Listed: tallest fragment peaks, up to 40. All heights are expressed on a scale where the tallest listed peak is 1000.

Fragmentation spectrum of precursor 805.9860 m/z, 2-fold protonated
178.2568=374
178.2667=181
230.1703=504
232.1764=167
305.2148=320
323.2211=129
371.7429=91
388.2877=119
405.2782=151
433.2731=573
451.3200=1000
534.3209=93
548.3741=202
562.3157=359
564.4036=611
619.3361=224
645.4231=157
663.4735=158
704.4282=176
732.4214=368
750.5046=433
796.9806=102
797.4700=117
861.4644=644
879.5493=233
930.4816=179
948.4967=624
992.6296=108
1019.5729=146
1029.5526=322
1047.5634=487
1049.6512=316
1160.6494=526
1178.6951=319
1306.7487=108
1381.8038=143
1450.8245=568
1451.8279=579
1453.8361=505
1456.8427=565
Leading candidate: (+304.21)-QEGLESVLK(+304.21)
Probability correct: 99%
Other possibilities: nothing close
Elemental formula: C59[13C]14H125N13[15N]4O22; Calculated monoisotopic mass: 1609.9536 Da; Matched intensity: 66%; Backbone bonds with an ion: 8 of 8; From protein: Junction plakoglobin (Jup, Q02257); Measured neutral mass: 1609.957 Da
Matched peaks:
ion	m/z
intact tag	305.2148
a1	405.2782
b1	433.2731
y1	451.3200
a2	534.3209
b2	562.3157
y2	564.4036
b3	619.3361
y3	663.4735
a4	704.4282
b4	732.4214
y4	750.5046
precursor-H2O(2+)	796.9806
precursor-NH3(2+)	797.4700
b5	861.4644
y5	879.5493
b6-H2O	930.4816
b6	948.4967
y6	992.6296
a7	1019.5729
b7-H2O	1029.5526
b7	1047.5634
y7	1049.6512
b8	1160.6494
y8	1178.6951

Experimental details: Sample species: Mus musculus. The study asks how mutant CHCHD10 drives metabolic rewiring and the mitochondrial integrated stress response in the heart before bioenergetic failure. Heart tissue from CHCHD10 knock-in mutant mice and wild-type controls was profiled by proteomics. Experimental condition: material: heart. Proteolysis was carried out with trypsin. Instrument = Orbitrap Fusion Lumos; fragmentation = HCD.